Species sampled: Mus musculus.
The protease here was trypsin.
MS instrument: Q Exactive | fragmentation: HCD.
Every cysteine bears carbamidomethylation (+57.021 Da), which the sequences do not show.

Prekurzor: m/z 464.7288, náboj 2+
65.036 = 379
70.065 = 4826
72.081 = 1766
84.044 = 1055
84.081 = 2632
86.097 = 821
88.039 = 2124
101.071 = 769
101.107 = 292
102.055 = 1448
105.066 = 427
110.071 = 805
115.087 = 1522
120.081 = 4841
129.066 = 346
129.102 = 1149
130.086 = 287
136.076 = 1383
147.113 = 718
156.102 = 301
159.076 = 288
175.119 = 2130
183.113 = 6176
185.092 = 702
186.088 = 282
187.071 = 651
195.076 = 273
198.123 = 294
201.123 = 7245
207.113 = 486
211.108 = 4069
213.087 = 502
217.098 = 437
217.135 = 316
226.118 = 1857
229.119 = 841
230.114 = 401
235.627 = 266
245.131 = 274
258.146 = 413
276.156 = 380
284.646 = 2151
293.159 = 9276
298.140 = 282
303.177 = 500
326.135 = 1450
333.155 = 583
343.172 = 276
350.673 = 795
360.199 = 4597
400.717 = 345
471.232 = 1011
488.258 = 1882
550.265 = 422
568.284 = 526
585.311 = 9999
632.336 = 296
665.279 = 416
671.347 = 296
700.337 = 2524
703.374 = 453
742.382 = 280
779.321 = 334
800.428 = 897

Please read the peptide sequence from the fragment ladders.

The neutral mass of the precursor (m/z 464.7288, 2+) is 927.443 Da.

y-ion series, C-terminus onward, starting at 19.018 (water plus a proton):
y1 175.119: +156.101 = R
y2 303.177: +128.058 = Q
y3 360.199: +57.022 = G
y4 488.258: +128.059 = Q
y5 585.311: +97.053 = P
y6 700.337: +115.026 = D
From the final y ion to the whole peptide (MH+): 228.11 = tentatively D + L/I, or E + V, order unknown

Partial sequence: [228.11 Da]DPQGQR.

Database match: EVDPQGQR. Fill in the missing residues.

EV weighs 228.111, for the gap of 228.11.
Whole peptide: calculated 927.441 Da, measured 927.443.

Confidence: 99%
Ions assigned: immonium P (70.065) | immonium V (72.081) | immonium E-H2O (84.044) | immonium D (88.039) | immonium Q (101.071) | a1 (102.055) | y1 (175.119) | internal-DP-CO (185.092) | internal-QG (186.088) | internal-PQ-CO (198.123) | a2 (201.123) | b2-H2O (211.108) | internal-DP (213.087) | internal-PQ (226.118) | b2 (229.119) | y5-NH3++ (284.646) | y5++ (293.159) | y2 (303.177) | b3-H2O (326.135) | y3-NH3 (343.172) | y6++ (350.673) | y3 (360.199) | y4-NH3 (471.232) | y4 (488.258) | y5-NH3 (568.284) | y5 (585.311) | y6 (700.337)